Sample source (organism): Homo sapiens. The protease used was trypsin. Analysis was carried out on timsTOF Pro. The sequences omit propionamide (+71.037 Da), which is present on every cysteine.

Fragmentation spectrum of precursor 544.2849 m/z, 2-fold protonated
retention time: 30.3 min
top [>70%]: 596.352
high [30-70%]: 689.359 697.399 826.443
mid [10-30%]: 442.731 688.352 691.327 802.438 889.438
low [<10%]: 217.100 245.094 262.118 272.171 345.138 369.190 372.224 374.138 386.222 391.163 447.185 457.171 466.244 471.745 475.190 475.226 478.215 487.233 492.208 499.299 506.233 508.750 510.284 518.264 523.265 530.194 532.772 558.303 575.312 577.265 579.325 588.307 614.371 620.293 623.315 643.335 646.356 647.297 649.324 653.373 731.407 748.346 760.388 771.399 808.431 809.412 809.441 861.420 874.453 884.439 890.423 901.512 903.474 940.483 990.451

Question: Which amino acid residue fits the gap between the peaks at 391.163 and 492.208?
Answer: The observed gap, 101.045, agrees with the residue mass of threonine (T), 101.048.

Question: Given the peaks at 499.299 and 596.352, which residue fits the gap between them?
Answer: Delta = 97.053; match: proline (P) (residue mass 97.053).

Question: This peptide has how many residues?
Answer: 9 amino acid residues.

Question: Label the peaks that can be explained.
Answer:
* 272.17 = y2
* 499.30 = y4
* 596.35 = y5
* 697.40 = y6
* 826.44 = y7
* 940.48 = y8
* 262.12 = b2
* 391.16 = b3
* 492.21 = b4
* 369.19 = y3-NH3
* 579.33 = y5-NH3
* 808.43 = y7-H2O
* 809.41 = y7-NH3
* 245.09 = b2-NH3
* 374.14 = b3-NH3
* 345.14 = int NET

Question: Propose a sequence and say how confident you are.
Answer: FNETPINPR, 99%

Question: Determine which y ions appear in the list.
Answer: y2, y4, y5, y6, y7 and y8.

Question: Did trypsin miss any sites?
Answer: It has none.